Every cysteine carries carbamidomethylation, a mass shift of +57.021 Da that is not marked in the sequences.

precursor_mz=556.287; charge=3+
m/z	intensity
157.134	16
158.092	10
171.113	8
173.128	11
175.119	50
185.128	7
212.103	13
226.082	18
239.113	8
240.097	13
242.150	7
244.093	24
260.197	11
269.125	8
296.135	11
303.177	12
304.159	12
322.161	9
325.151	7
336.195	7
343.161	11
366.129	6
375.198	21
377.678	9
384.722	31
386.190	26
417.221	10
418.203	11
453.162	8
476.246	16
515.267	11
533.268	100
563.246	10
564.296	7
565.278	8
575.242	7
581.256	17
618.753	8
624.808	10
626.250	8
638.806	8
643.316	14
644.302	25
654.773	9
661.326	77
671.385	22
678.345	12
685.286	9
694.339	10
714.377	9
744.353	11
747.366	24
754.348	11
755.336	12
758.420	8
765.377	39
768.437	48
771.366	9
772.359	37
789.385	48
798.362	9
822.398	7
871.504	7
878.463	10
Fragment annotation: y(1) 175.119; y(2) 304.159; y(3) 375.198; y(4) 476.246; y(5) 533.268; y(6) 661.326; y(7) 789.385; b(2) 185.128; b(6) 678.345; b(7) 765.377; b(8) 878.463; y(1)-NH3 158.092; y(6)-H2O 643.316; y(6)-NH3 644.302; y(6)-H2O++ 322.161; y(7)-NH3 772.359; y(7)-H2O++ 386.190; b(7)-H2O 747.366; a(2) 157.134; internal IQ 242.150; internal SDY 366.129; internal SDYS 453.162
Peptide candidates:
1) ALKSDYSIQQGTAER (confident, 99%)
PTMs: none | Elemental formula: C70H115N21O26 | Theoretical neutral mass: 1665.8322 Da | Explained intensity: 54% | Bond coverage: 10 of 14 | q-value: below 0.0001 | Protein match: DUF2326 domain-containing protein (SPO1235, Q5LU23) | Position in protein: 418-432 | Measured neutral mass: 1665.839 Da

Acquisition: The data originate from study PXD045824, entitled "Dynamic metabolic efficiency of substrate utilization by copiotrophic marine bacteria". The study covers Alteromonas macleodii and Ruegeria pomeroyi DSS-3. The sample: strain: DSS-3; material: cells; medium: glucose + acetate. Enzyme: trypsin. Spectra from Orbitrap Fusion.